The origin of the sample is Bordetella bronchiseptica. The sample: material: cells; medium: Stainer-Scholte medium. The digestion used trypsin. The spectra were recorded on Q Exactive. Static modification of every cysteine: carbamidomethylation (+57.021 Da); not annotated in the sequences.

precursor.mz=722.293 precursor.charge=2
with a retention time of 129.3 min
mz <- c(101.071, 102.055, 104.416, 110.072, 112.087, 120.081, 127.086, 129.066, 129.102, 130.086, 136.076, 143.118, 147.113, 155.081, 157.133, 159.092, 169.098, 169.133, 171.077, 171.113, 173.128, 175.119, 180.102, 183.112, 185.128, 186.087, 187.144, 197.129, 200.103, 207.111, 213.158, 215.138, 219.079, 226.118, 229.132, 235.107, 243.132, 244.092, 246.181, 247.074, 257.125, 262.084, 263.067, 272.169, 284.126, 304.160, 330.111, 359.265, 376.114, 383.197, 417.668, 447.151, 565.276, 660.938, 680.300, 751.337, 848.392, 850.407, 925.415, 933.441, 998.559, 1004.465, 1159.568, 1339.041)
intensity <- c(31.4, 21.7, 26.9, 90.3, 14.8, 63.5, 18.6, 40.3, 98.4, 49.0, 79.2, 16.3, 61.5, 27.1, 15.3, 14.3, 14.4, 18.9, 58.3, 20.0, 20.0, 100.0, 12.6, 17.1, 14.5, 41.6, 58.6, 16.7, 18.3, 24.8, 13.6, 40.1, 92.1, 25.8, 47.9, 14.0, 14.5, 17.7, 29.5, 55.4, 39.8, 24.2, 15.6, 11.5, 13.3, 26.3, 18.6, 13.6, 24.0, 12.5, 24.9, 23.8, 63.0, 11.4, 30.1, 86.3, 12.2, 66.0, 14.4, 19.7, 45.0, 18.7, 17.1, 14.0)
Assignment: DMEAM[Oxidation]VADGGFER - 0.90
Modifications: oxidation on M5
Elemental formula: C58H90N16O23S2
Monoisotopic mass: 1442.5806 Da
Bond coverage: 9 of 12
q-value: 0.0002
Protein: Small ribosomal subunit protein uS2 (rpsB, Q7WJ94)
Species: Bordetella bronchiseptica
Residues the ladder does not order: D1-M2, G9-F11
Marked peaks:
175.12,y1
304.16,y2
565.28,y5
680.30,y6
751.34,y7
850.41,y8
247.07,b2
376.11,b3
447.15,b4
933.44,y9-CH4SO
219.08,a2
244.09,int(ADG)
102.06,E immonium
112.09,R-NH3 immonium
120.08,F immonium